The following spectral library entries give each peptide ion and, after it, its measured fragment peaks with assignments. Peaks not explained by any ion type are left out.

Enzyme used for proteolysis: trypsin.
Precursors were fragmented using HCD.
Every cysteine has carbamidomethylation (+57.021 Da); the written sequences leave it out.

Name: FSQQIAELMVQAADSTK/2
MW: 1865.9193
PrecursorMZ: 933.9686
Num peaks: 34
147.11 11 y1
187.07 5 internal AD
201.09 4 internal AE
214.15 4 internal QI-CO
216.10 7 internal SQ
228.13 6 internal VQ
235.11 5 b2
242.15 5 internal QI
257.12 22 internal QQ
299.17 5 internal VQA
314.17 5 internal IAE
335.19 13 y3
344.16 16 internal SQQ
345.16 15 b3-H2O
363.17 7 b3
370.21 5 internal QQI
450.22 14 y4
491.22 33 b4
521.26 17 y5
576.32 4 a5
587.29 6 b5-NH3
592.29 27 y6
604.31 14 b5
703.33 13 y7-NH3
720.35 18 y7
819.42 27 y8
950.46 41 y9
1063.55 38 y10
1192.59 34 y11
1245.61 4 y12-H2O
1246.60 6 y12-NH3
1263.63 100 y12
1376.69 27 y13
1487.73 5 y14-NH3
Match probability: 99%

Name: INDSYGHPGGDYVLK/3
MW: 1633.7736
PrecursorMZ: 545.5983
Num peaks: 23
147.11 26 y1
200.14 5 a2
211.11 5 b2-NH3
228.13 13 b2
230.08 14 internal GGD
260.20 29 y2
325.15 6 b3-H2O
327.13 17 internal PGGD
343.16 17 b3
358.15 5 internal YGH
424.73 13 y8(2+)
490.20 11 internal PGGDY
522.33 14 y4
589.26 17 internal PGGDYV
646.82 9 y12(2+)
751.40 13 y7
752.84 11 y14-NH3(2+)
753.34 17 y14-NH3(2+) iso1
761.35 10 y14(2+)
761.86 19 y14(2+) iso1
848.45 100 y8
985.50 5 y9
1042.53 12 y10
Match probability: 99%